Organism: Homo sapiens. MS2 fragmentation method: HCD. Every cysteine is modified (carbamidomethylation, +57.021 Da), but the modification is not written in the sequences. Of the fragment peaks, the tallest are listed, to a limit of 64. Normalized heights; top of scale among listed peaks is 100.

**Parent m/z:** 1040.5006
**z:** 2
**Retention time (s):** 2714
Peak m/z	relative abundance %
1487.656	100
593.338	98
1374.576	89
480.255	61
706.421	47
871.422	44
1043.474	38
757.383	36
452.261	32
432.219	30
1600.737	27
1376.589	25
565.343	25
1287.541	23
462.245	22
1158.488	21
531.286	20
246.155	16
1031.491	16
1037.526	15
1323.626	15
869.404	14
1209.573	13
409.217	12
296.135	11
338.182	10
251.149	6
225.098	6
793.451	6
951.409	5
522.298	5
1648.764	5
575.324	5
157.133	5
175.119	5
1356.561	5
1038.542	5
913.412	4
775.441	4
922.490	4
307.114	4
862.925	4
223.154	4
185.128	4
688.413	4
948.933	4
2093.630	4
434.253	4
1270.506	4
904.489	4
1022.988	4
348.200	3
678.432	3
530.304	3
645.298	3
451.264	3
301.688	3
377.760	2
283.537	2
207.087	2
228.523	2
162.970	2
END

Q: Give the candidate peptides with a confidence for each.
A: ALASHIISEDGDNPEVGEAR (99%)

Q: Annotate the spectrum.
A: 175.119 -> y1, 246.155 -> y2, 432.219 -> y4, 531.286 -> y5, 757.383 -> y7, 871.422 -> y8, 1043.474 -> y10, 1158.488 -> y11, 1287.541 -> y12, 1374.576 -> y13, 1487.656 -> y14, 1600.737 -> y15, 869.404 -> y16++, 185.128 -> b2, 480.255 -> b5, 593.338 -> b6, 706.421 -> b7, 793.451 -> b8, 922.490 -> b9, 1037.526 -> b10, 1209.573 -> b12, 1323.626 -> b13, 1648.764 -> b16, 1270.506 -> y12-NH3, 1356.561 -> y13-H2O, 462.245 -> b5-H2O, 575.324 -> b6-H2O, 688.413 -> b7-H2O, 775.441 -> b8-H2O, 904.489 -> b9-H2O, 157.133 -> a2, 452.261 -> a5, 565.343 -> a6, 678.432 -> a7, 1031.491 -> p-H2O++, 207.087 -> int SH-H2O, 223.154 -> int HI-CO, 225.098 -> int SH, 251.149 -> int HI, 296.135 -> int ASH, 338.182 -> int SHI, 409.217 -> int LASH, 451.264 -> int SHII